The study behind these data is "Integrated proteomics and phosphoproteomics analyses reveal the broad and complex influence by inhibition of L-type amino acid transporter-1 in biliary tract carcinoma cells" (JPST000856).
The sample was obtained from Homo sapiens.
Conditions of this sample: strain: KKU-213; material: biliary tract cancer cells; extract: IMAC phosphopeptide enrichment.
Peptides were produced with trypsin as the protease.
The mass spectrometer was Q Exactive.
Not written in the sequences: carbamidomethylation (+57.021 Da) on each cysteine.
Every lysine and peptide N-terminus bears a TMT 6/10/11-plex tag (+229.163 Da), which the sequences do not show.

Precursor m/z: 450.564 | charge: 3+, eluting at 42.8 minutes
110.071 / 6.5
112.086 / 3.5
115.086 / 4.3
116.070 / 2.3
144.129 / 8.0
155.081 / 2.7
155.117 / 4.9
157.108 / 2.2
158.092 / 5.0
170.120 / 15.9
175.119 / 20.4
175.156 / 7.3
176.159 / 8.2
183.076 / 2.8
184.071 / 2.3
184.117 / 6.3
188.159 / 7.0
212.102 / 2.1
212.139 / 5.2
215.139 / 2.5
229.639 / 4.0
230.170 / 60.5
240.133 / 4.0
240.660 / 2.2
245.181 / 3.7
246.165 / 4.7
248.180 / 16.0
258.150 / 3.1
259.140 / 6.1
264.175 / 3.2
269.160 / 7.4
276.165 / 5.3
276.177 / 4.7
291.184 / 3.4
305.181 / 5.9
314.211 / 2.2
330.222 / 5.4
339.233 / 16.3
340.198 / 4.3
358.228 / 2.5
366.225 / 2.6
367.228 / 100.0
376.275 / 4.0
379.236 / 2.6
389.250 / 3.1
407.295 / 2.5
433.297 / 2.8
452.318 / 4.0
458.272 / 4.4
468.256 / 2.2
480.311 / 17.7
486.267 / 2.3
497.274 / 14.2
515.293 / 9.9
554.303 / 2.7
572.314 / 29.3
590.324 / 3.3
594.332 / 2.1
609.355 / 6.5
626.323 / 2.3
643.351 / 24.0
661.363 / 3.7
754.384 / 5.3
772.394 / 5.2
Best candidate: HITDS[Phospho]GLAAR
Estimated confidence: 90%
Alternative assignments: HIT[Phospho]DSGLAAR (confidence 5%)
Positional isomers that this scan does not fully resolve.
Modified residues: phosphorylation on S5; Cleavages seen: 4 of 9; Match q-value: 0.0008; Source protein: Tight junction protein ZO-3 (TJP3, O95049); Organism: Homo sapiens
Annotated peaks, taking the likeliest candidate: 110.071 immonium H; 112.086 immonium R-NH3; 157.108 y1-H2O+; 158.092 y1-NH3+; 175.119 y1+; 184.117 b1++; 230.170 cleaved tag; 240.660 b2++; 291.184 b3++; 339.233 a1+; 367.228 b1+; 452.318 a2+; 468.256 b7-H3PO4++; 480.311 b2+; 772.394 y8-H3PO4+